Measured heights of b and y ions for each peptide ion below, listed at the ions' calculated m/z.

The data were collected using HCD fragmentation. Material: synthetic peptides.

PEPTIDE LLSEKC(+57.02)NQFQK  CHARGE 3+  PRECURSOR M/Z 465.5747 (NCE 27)
147.113	4	y(1)
227.175	9	b(2)
275.171	2	y(2)
422.240	3	y(3)
476.737	12	y(7)^2
541.258	4	y(8)^2
584.774	100	y(9)^2
641.316	33	y(10)^2
664.341	3	y(5)
824.372	9	y(6)
952.467	4	y(7)

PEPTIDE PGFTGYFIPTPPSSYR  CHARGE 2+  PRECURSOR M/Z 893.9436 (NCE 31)
155.081	8	b(2)
175.119	2	y(1)
302.150	8	b(3)
403.198	5	b(4)
460.219	4	b(5)
609.299	2	y(5)
623.282	11	b(6)
706.352	17	y(6)
743.372	2	y(13)^2
770.351	14	b(7)
807.400	3	y(7)
883.435	8	b(8)
904.452	100	y(8)
1017.536	18	y(9)
1081.535	1	b(10)
1164.605	18	y(10)
1327.668	4	y(11)
1384.690	7	y(12)
1485.737	3	y(13)

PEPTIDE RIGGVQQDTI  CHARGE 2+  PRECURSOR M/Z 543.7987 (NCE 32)
132.102	24	y(1)
233.150	35	y(2)
242.156	2	b(5)^2
270.192	8	b(2)
306.185	12	b(6)^2
327.214	4	b(3)
348.177	1	y(3)
370.214	4	b(7)^2
384.235	17	b(4)
427.728	4	b(8)^2
476.235	2	y(4)
478.251	16	b(9)^2
483.304	100	b(5)
611.362	100	b(6)
739.421	42	b(7)
854.448	100	b(8)
955.496	23	b(9)

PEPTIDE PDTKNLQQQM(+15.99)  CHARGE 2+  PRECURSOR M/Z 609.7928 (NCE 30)
166.053	100	y(1)
213.087	65	b(2)
294.112	66	y(2)
314.135	26	b(3)
422.170	41	y(3)
442.230	33	b(4)
463.241	25	b(8)^2
527.270	21	b(9)^2
550.229	18	y(4)
556.273	24	b(5)
669.357	57	b(6)
777.356	7	y(6)
797.415	63	b(7)
905.451	9	y(7)
925.474	52	b(8)
1006.499	23	y(8)
1053.532	27	b(9)
1121.526	18	y(9)

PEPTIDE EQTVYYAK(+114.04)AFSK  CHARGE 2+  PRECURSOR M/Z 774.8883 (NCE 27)
147.113	5	y(1)
234.145	8	y(2)
258.108	19	b(2)
359.156	15	b(3)
381.213	8	y(3)
452.250	13	y(4)
458.225	6	b(4)
546.280	6	y(8)^2
595.814	1	y(9)^2
621.288	3	b(5)
646.338	4	y(10)^2
694.388	16	y(5)
710.367	1	y(11)^2
765.425	34	y(6)
784.351	1	b(6)
855.388	1	b(7)
928.489	57	y(7)
1091.552	100	y(8)
1097.526	1	b(8)
1168.563	1	b(9)
1190.620	21	y(9)
1291.668	34	y(10)

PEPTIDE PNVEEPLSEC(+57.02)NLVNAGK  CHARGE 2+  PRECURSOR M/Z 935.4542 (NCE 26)
147.113	2	y(1)
204.134	9	y(2)
212.103	42	b(2)
275.171	9	y(3)
311.171	35	b(3)
389.214	26	y(4)
440.214	30	b(4)
488.283	9	y(5)
569.257	65	b(5)
601.367	2	y(6)
651.330	7	y(12)^2
666.309	2	b(6)
715.410	5	y(7)
779.393	9	b(7)
866.425	5	b(8)
875.440	9	y(8)
995.468	5	b(9)
1004.483	9	y(9)
1091.515	21	y(10)
1204.599	5	y(11)
1301.652	100	y(12)
1382.626	2	b(12)
1430.694	21	y(13)
1481.694	5	b(13)
1559.737	16	y(14)
1658.805	7	y(15)

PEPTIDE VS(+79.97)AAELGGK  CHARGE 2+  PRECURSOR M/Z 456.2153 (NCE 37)
147.113	17	y(1)
204.134	31	y(2)
261.156	100	y(3)
267.074	4	b(2)
374.240	83	y(4)
503.282	29	y(5)
574.320	32	y(6)
645.357	10	y(7)
812.355	2	y(8)

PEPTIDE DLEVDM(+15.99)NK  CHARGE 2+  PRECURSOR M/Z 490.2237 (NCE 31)
147.113	5	y(1)
229.118	77	b(2)
261.156	19	y(2)
311.647	1	y(5)^2
358.161	22	b(3)
408.191	28	y(3)
523.218	58	y(4)
622.286	82	y(5)
751.329	100	y(6)

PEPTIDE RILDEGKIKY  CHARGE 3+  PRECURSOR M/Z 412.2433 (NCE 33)
182.081	70	y(1)
270.192	38	b(2)
304.692	7	y(5)^2
310.176	26	y(2)
383.277	28	b(3)
423.260	10	y(3)
463.277	7	b(8)^2
498.303	100	b(4)
527.324	12	b(9)^2
608.377	7	y(5)
627.346	19	b(5)
684.367	24	b(6)
812.462	21	b(7)
925.547	6	b(8)

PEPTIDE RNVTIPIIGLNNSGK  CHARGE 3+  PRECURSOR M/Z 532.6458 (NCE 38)
147.113	3	y(1)
204.134	4	y(2)
236.137	2	b(4)^2
271.151	2	b(2)
291.166	9	y(3)
341.206	4	b(6)^2
370.220	4	b(3)
405.209	10	y(4)
471.267	24	b(4)
506.793	1	y(10)^2
519.252	16	y(5)
539.343	2	b(10)^2
584.352	100	b(5)
632.336	9	y(6)
681.404	2	b(6)
689.358	47	y(7)
794.488	30	b(7)
802.442	31	y(8)
915.526	4	y(9)
964.594	2	b(9)
1012.579	3	y(10)